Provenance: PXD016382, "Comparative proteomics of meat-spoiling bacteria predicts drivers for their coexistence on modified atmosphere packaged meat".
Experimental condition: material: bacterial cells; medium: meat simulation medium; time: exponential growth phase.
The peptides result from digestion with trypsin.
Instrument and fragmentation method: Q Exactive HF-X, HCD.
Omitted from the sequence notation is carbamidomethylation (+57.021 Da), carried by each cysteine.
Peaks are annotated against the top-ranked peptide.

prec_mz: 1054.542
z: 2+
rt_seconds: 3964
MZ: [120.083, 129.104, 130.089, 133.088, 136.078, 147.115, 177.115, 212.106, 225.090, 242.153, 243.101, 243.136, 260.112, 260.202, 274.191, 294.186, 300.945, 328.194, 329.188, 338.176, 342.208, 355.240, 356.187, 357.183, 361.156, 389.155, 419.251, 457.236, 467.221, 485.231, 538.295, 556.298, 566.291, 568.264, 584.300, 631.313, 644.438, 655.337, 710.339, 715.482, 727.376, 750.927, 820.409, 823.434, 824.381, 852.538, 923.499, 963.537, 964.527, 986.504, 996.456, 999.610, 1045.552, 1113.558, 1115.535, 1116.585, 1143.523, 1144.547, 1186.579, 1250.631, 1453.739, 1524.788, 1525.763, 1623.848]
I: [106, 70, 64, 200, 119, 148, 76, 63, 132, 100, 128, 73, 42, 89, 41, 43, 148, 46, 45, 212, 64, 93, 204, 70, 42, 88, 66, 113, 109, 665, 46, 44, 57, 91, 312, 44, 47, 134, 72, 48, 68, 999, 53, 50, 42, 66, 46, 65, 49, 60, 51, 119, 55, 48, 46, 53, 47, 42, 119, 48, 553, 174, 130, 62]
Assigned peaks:
y1	147.115
y6	710.339
y8	986.504
y9	1115.535
y10	1186.579
y13	1453.739
y13++	727.376
y14	1524.788
y15	1623.848
b2	243.101
b3	356.187
b4	485.231
b5	584.300
b6	655.337
b8	823.434
y1-H2O	129.104
y1-NH3	130.089
y3-H2O	329.188
b2-H2O	225.090
b3-H2O	338.176
b4-H2O	467.221
b5-H2O	566.291
a3	328.194
a4	457.236
int AVA	242.153
int LE	243.136
int LEV	342.208
int PAVAEY	631.313
immonium F	120.083
immonium Y	136.078
Peptide matches:
#1 [Delta:H(2)C(2)]-ESLEVAPAVAEYLTFDAEK: probable, 85%
Theoretical neutral mass: 2107.0361 Da
Protein: Small ribosomal subunit protein uS4 (rpsD, A0A1D2KMZ7)
Protein's organism: Brochothrix thermosphacta
Precursor neutral mass: 2107.069 Da
Order taken from the database: E1-S2, P7-A8, Y12-L13, T14-E18